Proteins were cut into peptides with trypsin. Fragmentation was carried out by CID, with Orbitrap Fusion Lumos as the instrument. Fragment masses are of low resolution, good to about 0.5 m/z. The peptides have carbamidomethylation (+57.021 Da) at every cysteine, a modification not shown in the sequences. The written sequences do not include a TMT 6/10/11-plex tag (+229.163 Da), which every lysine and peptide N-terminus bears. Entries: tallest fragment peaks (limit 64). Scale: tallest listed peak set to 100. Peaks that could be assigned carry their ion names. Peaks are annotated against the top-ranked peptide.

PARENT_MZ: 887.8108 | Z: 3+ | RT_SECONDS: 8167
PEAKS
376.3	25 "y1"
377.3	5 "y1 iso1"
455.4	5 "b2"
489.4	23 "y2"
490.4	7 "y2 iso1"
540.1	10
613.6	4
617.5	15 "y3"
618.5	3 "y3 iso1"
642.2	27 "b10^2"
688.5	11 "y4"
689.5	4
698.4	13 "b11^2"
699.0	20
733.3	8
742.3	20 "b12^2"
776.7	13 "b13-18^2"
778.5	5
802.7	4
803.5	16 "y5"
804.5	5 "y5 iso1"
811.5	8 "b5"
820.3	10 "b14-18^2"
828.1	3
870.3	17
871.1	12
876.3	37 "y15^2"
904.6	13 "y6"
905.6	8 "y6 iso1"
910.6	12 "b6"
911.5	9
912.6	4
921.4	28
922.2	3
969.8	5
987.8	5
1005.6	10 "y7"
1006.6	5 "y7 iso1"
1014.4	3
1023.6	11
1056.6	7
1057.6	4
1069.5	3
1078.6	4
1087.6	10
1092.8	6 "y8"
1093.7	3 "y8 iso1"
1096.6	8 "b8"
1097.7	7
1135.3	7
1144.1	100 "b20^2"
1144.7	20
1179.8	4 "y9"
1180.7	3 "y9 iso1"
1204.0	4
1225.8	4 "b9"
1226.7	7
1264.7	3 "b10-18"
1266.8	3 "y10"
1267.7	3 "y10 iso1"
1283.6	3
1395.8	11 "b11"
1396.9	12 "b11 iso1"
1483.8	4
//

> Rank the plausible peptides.
PQPCVVSVEGLSSSTTDAQLK
Assignment confidence: very strong, 99%
Also possible: none found

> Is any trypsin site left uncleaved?
No missed sites.

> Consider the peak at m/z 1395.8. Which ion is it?
Peak at m/z 1395.8, assigned b11: the first 11 residues (PQPCVVSVEGL), charge 1+.

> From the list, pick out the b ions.
b2, b5, b6, b8, b9, b10, b11, b12 and b20.